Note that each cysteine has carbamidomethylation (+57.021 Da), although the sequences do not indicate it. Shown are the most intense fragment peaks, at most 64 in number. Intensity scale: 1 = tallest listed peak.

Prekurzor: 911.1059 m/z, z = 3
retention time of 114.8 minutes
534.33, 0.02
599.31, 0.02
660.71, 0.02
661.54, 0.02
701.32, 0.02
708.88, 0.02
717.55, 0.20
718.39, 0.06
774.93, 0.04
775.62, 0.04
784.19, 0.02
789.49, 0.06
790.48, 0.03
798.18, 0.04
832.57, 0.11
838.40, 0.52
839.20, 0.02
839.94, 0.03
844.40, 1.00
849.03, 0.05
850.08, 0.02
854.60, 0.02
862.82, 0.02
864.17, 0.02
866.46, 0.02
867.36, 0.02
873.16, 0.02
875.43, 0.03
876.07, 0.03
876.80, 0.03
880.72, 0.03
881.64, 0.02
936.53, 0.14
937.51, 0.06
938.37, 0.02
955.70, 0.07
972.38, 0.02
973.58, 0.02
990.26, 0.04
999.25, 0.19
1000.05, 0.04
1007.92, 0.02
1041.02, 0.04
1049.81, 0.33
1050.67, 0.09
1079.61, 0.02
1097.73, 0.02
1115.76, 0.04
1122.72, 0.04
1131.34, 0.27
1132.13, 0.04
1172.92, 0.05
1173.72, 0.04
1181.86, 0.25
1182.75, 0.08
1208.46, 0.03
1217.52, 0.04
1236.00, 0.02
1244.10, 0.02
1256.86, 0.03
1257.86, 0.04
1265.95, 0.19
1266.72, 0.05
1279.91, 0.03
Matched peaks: 789.49 (y7), 936.53 (y8), 717.55 (y12++), 774.93 (y13++), 832.57 (y14++), 955.70 (y16++), 999.25 (y17++), 1049.81 (y18++), 1131.34 (y19++), 1181.86 (y20++), 1265.95 (y22++), 844.40 (y22+++), 849.03 (b15++), 838.40 (y22-H2O+++), 790.48 (y7 isotope), 937.51 (y8 isotope)
Interpretation: SNPATYTSVFDDIREVFANTEQAR
Match confidence: high, 99%
Mods: none
Monoisotopic mass: 2730.2885 Da
Error: +2.7 ppm
Explained intensity: 70%
Backbone bonds with an ion: 12 of 23
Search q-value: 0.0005
Species: Mesomycoplasma hyopneumoniae
Neutral mass: 2730.296 Da

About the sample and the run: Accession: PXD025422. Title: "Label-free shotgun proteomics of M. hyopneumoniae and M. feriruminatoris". Species in the dataset: Mesomycoplasma hyopneumoniae 232 and Mycoplasma feriruminatoris. Washed cell pellets lysed in urea or SDS (FASP) buffer, reduced, alkylated, digested with Lys-C then trypsin, C18 desalted; nanoLC C18 120 min gradient on LTQ-Orbitrap Velos Pro, positive DDA top-20 CID. Sample conditions: strain: 232; material: cells; medium: Hayflick medium without glucose with 0.5% sodium pyruvate; time: 48 h growth. Digestion enzyme: trypsin. Mass spectrometer: LTQ Orbitrap Velos. Fragmentation method: CID. Low-resolution MS/MS; allow 0.5 m/z on fragment masses.